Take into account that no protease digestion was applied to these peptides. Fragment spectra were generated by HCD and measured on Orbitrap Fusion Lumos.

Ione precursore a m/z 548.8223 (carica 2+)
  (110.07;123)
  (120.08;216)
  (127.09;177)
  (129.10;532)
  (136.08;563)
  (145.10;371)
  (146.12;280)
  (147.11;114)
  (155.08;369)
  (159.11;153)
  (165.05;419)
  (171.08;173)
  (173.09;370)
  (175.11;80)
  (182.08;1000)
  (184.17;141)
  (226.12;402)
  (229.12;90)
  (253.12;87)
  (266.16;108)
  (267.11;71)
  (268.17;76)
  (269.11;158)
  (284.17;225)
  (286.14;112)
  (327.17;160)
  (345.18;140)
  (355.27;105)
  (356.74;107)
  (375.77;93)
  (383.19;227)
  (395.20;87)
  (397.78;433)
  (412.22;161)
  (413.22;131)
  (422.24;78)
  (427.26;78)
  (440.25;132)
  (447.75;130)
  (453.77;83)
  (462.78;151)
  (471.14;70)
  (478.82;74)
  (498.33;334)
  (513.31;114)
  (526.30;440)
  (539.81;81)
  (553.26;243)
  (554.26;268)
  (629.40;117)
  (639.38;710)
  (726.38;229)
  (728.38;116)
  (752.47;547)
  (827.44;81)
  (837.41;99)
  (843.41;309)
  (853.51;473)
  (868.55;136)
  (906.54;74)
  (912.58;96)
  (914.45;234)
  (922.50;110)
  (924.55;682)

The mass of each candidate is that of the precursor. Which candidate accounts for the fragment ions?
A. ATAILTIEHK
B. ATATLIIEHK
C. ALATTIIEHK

B.

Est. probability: 0.99
What each peak is:
  110.07 imm. H
  129.10 y1-H2O
  145.10 a2
  147.11 y1
  155.08 b2-H2O
  173.09 b2
  226.12 b3-H2O
  266.16 y2-H2O
  267.11 internal EH
  284.17 y2
  327.17 b4-H2O
  345.18 b4
  395.20 y3-H2O
  413.22 y3
  427.26 y7++
  440.25 b5-H2O
  453.77 y8-H2O++
  462.78 y8++
  513.31 y9++
  526.30 y4
  539.81 precursor-H2O++
  639.38 y5
  752.47 y6
  853.51 y7
  906.54 y8-H2O
  924.55 y8
Looks chimeric with: KIIEEDDAY (2+), giving y1 182.08, y2 253.12, b3 355.27, b6 728.38, b7 843.41, b8 914.45